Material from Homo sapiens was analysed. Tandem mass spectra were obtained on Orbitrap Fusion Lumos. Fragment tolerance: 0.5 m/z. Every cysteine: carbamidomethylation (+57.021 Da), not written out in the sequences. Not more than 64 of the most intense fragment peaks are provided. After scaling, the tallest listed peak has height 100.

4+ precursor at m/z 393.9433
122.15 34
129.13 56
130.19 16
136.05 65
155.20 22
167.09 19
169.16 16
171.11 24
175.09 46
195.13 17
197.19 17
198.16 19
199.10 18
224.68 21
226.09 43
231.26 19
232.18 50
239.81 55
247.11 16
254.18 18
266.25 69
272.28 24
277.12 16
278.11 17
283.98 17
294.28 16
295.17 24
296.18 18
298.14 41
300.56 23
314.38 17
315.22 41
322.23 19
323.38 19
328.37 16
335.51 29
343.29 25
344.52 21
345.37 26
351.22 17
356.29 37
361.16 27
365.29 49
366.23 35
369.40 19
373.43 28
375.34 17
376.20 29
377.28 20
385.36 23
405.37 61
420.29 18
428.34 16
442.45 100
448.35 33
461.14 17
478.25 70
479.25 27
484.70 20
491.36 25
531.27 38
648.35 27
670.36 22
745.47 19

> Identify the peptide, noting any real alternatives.
1. GTRYLGPCVRT[+79.9663]GR (confidence 95%)

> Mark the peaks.
478.25 → b4
136.05 → imm(Y)
239.81 → b4²⁺
232.18 → y2
175.09 → y1
298.14 → b3-NH3
315.22 → b3 or y3-H3PO4
373.43 → b7²⁺
479.25 → b4+i
648.35 → b6
745.47 → b7

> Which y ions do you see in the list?
y1 and y2.